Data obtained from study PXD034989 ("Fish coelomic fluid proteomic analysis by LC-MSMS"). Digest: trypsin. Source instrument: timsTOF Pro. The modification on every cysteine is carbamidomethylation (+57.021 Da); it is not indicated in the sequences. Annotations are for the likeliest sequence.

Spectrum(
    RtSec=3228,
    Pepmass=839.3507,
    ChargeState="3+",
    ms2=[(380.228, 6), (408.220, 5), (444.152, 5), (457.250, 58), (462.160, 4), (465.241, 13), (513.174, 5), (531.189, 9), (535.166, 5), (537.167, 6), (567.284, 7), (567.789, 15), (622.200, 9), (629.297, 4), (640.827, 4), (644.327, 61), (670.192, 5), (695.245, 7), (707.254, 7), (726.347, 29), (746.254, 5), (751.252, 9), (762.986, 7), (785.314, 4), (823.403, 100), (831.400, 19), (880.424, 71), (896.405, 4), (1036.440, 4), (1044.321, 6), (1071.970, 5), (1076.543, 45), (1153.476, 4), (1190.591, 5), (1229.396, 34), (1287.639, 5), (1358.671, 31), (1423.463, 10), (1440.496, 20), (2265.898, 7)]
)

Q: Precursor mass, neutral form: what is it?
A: Computed: 2515.030 Da. Method: (m/z − 1.00728) × 3.

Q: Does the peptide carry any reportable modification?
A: Negative.

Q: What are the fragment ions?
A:
- y8, 823.403
- y9, 880.424
- y14(2+), 644.327
- y4, 457.250
- y11, 1076.543
- b10, 1229.396
- y15, 1358.671
- y7, 726.347
- b13, 1440.496
- internal PGGPVG, 465.241
- b13-NH3, 1423.463
- b5, 622.200
- b6-H2O, 751.252
- y12(2+), 567.284
- b8, 1044.321
- y13, 1190.591
- b4, 535.166
- internal PGGPV, 408.220
- y14, 1287.639
- y6, 629.297

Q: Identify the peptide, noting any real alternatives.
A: DVCCSFDCNAPGGPVGPPGDPGQR - very strong

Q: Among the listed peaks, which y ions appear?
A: y4, y6, y7, y8, y9, y11, y12, y13, y14 and y15.